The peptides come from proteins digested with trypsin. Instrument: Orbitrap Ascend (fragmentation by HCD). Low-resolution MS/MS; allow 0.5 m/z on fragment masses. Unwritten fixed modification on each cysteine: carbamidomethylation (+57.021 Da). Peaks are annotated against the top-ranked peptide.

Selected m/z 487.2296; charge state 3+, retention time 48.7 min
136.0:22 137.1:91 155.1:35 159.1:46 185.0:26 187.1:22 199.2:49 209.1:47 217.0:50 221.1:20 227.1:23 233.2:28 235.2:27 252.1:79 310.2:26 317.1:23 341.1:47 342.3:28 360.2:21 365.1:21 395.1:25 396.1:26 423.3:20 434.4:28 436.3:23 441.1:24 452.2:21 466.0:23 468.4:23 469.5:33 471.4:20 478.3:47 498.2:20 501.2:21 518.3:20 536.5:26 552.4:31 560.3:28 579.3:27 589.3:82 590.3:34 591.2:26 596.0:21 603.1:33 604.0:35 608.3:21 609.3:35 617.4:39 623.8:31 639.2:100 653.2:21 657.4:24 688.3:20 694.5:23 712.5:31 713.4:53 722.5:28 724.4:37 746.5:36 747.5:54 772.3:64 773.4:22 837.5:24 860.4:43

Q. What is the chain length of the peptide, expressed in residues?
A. Number of residues: 12.

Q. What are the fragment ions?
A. 137.1 = y1-18, 589.3 = y4, 772.3 = b7, 209.1 = b2, 341.1 = y2, 159.1 = immonium W, 155.1 = y1, 590.3 = y4 13C, 560.3 = b10^2+, 310.2 = b3, 657.4 = b6, 436.3 = b8^2+, 773.4 = b7 13C, 653.2 = b11^2+, 221.1 = b4^2+, 688.3 = y5

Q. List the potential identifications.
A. AHTMTDDVTFWK(+8)
Conf.: firm
Alternative assignments: n/a

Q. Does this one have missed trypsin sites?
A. None present.